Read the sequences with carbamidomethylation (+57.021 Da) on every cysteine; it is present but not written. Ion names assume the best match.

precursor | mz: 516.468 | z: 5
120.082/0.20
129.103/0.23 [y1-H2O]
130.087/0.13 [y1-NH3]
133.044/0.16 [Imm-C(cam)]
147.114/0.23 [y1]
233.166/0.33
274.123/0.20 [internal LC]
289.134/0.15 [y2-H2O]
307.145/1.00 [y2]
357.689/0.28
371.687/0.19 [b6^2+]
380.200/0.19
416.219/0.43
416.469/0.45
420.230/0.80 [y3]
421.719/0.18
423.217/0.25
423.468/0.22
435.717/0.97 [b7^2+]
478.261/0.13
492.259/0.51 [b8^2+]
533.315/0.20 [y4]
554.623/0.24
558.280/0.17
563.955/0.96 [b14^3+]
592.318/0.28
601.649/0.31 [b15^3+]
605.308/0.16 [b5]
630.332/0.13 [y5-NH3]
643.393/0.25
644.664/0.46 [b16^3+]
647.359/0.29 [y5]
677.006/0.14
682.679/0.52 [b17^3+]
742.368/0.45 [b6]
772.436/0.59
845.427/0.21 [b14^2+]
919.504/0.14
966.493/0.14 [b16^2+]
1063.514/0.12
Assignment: ADRVYHQLMGHRPQLENLLCK [very high]
Formula: C111H180N36O31S2
Share of listed intensity explained: 65%
Cleavages seen: 11 of 20
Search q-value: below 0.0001
Order not fixed by the main ion series: A1-Y5, M9-Q14

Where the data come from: Protease: trypsin. Instrument and fragmentation method: Orbitrap Exploris 480, HCD.